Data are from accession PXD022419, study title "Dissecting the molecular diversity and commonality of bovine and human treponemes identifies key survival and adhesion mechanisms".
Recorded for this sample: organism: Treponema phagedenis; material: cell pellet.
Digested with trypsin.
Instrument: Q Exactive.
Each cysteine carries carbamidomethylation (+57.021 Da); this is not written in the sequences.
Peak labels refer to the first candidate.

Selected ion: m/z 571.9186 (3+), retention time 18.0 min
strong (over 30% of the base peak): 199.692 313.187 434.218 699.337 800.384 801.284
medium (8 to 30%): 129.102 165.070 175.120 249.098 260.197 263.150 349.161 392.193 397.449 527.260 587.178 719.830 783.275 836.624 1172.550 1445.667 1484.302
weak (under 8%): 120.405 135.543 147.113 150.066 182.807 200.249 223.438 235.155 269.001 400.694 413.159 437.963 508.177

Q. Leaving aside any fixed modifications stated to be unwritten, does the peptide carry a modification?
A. Yes, specifically oxidation on M1.

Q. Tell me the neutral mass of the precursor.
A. Evaluating 3 × (m/z − 1.00728) gives 1712.734 Da.

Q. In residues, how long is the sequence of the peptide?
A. A total of 14 residues.

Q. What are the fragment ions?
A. 175.120 [y1]; 434.218 [y3]; 699.337 [y5]; 800.384 [y6]; 400.694 [y6++]; 1172.550 [y10]; 719.830 [y12++]; 413.159 [b3]; 801.284 [b7]; 349.161 [b3-CH4SO]; 783.275 [b7-H2O]

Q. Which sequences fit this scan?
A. M[+15.9949]QHEDGSITQHCVR 0.99

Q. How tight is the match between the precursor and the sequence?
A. theoretical_mz=571.9192; error=-1.1 ppm.

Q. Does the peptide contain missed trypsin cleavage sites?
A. No missed sites.

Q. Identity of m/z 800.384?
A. The peak at m/z 800.384 is y6: the last 6 residues (TQHCVR), charge 1+.